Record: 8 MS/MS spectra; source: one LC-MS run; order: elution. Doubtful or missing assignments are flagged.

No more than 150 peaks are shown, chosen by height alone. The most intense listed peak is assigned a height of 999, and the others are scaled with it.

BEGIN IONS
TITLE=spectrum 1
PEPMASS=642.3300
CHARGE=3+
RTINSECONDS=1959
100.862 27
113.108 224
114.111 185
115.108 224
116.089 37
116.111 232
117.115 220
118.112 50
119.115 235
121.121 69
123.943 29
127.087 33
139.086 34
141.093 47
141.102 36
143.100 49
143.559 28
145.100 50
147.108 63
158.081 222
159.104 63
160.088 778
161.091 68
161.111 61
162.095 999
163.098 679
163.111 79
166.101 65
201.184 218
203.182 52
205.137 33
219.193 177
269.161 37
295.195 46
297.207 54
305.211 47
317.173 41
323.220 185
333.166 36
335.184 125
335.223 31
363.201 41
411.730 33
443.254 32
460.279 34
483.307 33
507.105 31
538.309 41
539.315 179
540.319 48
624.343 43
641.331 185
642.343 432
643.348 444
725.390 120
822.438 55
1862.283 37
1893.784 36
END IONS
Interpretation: unassigned

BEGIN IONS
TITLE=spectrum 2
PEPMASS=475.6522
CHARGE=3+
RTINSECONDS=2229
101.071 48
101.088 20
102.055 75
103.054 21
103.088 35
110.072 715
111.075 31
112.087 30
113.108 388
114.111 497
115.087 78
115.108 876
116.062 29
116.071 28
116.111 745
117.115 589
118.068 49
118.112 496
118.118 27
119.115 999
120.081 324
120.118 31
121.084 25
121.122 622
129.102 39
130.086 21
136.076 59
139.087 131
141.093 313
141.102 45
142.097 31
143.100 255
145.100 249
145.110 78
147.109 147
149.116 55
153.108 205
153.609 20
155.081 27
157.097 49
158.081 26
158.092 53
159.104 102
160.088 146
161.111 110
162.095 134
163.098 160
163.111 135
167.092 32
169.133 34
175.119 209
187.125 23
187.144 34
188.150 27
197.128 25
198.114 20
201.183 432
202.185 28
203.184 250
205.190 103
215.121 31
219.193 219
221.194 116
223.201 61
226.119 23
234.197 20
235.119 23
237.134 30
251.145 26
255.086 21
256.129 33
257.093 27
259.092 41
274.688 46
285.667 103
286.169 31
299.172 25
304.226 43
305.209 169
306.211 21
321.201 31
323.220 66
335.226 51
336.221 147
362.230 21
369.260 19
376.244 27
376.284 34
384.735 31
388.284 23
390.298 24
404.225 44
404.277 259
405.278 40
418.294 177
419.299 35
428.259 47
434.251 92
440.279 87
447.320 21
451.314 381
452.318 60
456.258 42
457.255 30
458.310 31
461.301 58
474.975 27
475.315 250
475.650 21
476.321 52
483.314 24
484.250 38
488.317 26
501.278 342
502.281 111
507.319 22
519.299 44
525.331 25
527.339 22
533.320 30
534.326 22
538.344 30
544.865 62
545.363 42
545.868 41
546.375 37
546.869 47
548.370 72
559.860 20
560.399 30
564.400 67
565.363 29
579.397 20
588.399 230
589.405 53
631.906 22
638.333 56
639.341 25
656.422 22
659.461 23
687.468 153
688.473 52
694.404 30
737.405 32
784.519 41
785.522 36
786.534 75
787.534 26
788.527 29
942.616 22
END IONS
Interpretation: no reliable match
Several fragments fit a peptide of similar m/z: (itraq8)-VALVVHPGTAR [z=3] - y1 175.119, y4 404.225, b2 475.315, y5 501.278, b3 588.399, y6 638.333, b4 687.468, y7 737.405, b5 786.534

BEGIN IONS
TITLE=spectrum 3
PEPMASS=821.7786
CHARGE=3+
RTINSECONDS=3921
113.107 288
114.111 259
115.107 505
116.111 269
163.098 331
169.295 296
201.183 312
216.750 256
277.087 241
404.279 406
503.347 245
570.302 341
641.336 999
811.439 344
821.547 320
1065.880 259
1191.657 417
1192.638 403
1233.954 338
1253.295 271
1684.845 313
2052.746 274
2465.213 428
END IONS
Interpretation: none found

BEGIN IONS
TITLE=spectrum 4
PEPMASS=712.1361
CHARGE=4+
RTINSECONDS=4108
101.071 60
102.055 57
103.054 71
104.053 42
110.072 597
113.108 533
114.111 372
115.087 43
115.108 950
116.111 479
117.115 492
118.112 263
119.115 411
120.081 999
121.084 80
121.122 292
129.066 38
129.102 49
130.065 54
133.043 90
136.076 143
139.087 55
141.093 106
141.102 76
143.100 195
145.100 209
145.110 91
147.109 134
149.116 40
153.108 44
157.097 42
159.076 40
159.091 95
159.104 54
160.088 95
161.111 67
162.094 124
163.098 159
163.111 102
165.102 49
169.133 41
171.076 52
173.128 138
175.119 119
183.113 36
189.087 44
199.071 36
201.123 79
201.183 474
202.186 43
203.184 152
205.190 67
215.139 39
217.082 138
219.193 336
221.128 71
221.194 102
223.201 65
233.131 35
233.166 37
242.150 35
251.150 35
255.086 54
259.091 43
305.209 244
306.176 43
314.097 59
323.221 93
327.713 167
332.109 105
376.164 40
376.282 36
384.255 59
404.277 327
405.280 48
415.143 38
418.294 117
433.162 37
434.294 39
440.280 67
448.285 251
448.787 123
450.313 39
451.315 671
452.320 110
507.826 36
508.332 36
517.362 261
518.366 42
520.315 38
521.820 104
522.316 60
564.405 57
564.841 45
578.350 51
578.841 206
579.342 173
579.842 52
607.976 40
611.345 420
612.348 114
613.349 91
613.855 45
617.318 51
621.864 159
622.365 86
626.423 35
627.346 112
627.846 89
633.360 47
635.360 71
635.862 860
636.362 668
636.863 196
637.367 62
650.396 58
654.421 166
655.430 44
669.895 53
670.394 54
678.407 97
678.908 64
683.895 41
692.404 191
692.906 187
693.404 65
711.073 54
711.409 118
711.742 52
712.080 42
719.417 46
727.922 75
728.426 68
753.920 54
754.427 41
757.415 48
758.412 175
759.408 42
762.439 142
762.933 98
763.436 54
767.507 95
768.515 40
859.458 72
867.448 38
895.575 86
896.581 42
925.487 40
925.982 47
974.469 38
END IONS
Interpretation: no peptide assigned

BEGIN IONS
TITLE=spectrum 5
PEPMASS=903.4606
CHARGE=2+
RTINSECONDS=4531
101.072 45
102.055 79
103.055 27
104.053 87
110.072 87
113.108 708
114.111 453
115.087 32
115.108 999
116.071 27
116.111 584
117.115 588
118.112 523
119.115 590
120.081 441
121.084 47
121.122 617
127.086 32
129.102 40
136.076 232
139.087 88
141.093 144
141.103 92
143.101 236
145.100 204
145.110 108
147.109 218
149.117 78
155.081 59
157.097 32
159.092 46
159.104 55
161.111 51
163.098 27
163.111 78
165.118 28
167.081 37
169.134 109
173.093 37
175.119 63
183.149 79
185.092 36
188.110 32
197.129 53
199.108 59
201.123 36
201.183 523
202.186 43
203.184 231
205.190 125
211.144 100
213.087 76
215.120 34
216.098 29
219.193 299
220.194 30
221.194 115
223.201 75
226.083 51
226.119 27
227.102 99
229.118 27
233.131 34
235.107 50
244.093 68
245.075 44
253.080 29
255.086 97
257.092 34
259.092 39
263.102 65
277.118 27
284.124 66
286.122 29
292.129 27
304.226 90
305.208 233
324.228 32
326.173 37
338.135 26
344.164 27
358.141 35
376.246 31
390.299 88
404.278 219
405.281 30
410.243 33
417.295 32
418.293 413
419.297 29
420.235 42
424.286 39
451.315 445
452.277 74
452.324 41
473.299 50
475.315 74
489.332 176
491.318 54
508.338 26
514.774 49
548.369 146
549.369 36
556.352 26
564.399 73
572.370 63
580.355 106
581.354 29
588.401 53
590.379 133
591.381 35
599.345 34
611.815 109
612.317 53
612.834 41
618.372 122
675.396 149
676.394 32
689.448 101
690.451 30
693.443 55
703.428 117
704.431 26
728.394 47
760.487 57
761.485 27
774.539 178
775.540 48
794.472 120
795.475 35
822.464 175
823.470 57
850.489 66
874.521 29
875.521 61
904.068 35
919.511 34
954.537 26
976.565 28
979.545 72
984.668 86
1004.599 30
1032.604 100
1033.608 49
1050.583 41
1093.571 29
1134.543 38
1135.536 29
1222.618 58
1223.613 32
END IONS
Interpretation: unidentified
Several fragments fit a peptide of similar m/z: (itraq8)-LAEGFPLPLLK(itraq8) [z=2] - y1 451.315, b2 489.332, y2 564.399, b3 618.372, b4 675.396, y4 774.539, b5 822.464, b7 1032.604

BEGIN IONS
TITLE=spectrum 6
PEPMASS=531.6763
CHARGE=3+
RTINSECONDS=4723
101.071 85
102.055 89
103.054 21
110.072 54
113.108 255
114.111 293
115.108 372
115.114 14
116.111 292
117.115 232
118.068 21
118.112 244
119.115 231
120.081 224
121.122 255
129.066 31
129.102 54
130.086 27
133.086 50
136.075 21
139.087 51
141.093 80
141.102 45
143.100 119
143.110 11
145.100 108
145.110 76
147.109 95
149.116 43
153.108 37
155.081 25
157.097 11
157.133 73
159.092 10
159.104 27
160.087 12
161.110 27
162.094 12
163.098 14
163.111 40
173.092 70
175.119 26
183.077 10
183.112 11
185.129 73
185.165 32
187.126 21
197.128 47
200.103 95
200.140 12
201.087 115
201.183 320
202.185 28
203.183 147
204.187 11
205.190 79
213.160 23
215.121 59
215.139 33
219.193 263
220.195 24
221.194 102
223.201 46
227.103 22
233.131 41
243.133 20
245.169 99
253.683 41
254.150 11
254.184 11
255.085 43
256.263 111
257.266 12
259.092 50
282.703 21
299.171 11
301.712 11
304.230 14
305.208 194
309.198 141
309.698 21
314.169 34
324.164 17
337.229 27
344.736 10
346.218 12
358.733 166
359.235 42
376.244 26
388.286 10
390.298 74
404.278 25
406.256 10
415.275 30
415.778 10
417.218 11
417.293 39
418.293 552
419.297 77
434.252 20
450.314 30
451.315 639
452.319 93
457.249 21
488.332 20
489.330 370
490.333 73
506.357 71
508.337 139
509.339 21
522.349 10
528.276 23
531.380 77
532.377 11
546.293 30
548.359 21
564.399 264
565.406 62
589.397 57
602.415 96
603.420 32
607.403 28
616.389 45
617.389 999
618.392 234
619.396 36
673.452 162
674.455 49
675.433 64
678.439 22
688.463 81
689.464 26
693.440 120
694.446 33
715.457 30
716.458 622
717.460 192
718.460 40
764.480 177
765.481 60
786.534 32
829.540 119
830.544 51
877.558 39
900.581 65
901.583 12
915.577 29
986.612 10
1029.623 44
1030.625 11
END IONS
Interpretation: (itraq8)-ILAALEAVGK(itraq8) (0.85); alternatively (itraq8)-IALALEAVGK(itraq8) (0.10)
Calculated mass: 1592.0123 Da
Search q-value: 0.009
From protein: 1-phosphatidylinositol 4,5-bisphosphate phosphodiesterase beta-4 (PLCB4, Q15147)
Protein's organism: Homo sapiens
Order taken from the database: L2-A3
Peak annotations for the leading candidate:
m/z 451.315: y1
m/z 418.293: b1
m/z 115.108: reporter ion
m/z 114.111: reporter ion
m/z 116.111: reporter ion
m/z 113.108: reporter ion
m/z 121.122: reporter ion
m/z 118.112: reporter ion
m/z 117.115: reporter ion
m/z 119.115: reporter ion
m/z 305.208: tag ion
m/z 673.452: b4
m/z 508.337: y2
m/z 602.415: b3
m/z 452.319: y1+i
m/z 102.055: imm. E
m/z 419.297: b1+i
m/z 390.298: a1
m/z 589.397: y3-18
m/z 674.455: b4+i
m/z 786.534: b5
m/z 603.420: b3+i
m/z 915.577: b6
m/z 607.403: y3
m/z 678.439: y4
m/z 509.339: y2+i
m/z 115.114: reporter ion
m/z 986.612: b7

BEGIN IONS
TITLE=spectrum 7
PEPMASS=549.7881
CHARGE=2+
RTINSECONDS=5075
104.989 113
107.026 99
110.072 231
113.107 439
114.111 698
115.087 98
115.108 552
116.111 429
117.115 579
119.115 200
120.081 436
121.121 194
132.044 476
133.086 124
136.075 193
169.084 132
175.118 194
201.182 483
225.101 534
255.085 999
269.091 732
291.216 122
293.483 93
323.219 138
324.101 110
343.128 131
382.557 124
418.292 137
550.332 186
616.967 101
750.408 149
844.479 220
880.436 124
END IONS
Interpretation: no reliable match

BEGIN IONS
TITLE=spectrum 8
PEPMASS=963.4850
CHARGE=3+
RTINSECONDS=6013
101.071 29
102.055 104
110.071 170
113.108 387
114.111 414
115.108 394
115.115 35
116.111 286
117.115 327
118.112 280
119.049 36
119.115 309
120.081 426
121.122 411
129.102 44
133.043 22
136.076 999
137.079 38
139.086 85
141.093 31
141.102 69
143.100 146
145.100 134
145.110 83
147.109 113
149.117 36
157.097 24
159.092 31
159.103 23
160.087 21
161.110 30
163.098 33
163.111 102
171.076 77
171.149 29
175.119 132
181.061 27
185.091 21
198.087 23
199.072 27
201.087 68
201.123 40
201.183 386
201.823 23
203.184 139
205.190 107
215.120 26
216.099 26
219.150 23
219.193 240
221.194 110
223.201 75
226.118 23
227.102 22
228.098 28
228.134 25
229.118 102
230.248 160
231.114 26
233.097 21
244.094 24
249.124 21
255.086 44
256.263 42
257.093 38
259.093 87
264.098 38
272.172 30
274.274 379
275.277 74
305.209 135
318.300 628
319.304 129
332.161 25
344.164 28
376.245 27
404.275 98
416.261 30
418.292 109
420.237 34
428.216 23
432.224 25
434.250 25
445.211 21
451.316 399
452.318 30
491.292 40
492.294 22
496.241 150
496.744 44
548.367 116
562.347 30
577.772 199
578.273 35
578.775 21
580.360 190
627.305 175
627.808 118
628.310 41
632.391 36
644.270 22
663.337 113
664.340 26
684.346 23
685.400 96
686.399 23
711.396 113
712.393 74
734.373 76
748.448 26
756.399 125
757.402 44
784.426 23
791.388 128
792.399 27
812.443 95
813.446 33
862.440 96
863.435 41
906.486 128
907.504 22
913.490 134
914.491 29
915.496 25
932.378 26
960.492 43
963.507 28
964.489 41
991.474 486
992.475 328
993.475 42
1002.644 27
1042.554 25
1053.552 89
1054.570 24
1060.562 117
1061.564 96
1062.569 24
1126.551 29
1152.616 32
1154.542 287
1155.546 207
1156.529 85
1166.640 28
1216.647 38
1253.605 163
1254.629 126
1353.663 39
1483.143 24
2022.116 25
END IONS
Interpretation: no peptide assigned
Several fragments fit a peptide of similar m/z: (itraq8)-NSSLAEFVQSLSQTMGFPQDQIR [z=3] - y1 175.119, y3 416.261, y6 756.399, b6 906.486, y8 960.492, b7 1053.552, b8 1152.616

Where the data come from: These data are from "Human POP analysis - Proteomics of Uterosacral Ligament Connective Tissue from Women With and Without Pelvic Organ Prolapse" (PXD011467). The biological source of the sample is Homo sapiens. The sample: material: uterosacral ligament connective tissue. The peptides result from digestion with trypsin. Instrument | Q Exactive.